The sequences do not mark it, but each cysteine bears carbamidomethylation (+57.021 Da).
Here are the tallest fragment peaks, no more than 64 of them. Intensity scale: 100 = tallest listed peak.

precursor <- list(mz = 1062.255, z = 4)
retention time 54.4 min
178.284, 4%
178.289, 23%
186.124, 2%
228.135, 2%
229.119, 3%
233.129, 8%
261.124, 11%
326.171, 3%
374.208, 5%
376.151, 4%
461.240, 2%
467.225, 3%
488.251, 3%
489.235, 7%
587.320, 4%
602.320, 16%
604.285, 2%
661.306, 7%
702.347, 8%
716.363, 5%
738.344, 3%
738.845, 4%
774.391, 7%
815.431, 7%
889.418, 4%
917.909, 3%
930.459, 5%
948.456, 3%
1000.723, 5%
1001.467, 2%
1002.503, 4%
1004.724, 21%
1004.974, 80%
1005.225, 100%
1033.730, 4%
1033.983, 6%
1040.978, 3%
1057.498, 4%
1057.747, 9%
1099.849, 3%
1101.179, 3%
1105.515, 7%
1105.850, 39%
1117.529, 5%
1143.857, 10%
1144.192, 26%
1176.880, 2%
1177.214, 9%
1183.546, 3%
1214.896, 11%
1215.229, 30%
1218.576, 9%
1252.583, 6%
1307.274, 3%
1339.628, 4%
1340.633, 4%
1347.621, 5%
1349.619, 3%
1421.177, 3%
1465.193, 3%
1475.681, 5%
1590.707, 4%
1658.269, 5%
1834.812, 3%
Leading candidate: LDPYINVDPGTM[+15.9949]SPIQHGEVFVTEDGAETDLDLGHYER, probability 90%
Elemental formula: C185H277N47O66S
Backbone bonds with an ion: 19 of 37
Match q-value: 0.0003
Protein: CTP synthase (pyrG, P0A7E7)
Species: Escherichia coli
Order taken from the database: L1-D2, P9-E19, V20-E24, G26-A27, Y36-R38
Interpreted peaks: 467.23 is y(3); 604.29 is y(4); 661.31 is y(5); 774.39 is y(6); 889.42 is y(7); 1002.50 is y(8); 1117.53 is y(9); 1218.58 is y(10); 1347.62 is y(11); 1475.68 is y(13); 738.34 is y(13) 2+; 1590.71 is y(14); 1005.23 is y(36) 4+; 229.12 is b(2); 326.17 is b(3); 489.24 is b(4); 602.32 is b(5); 716.36 is b(6); 815.43 is b(7); 930.46 is b(8); 1040.98 is b(19) 2+; 461.24 is a(4); 1057.75 is parent-H2O 4+; 374.21 is internal-PYI; 376.15 is internal-DPY; 488.25 is internal-PYIN; 587.32 is internal-PYINV; 702.35 is internal-PYINVD; 738.85 is y(13) 2+ 13C

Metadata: Species of origin: Escherichia coli. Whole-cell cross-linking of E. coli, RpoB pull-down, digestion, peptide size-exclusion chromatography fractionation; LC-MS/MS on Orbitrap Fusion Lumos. Recorded for this sample: fraction: peptide SEC fraction 5. enzyme=trypsin. How were the spectra acquired? On Orbitrap Fusion Lumos, using HCD.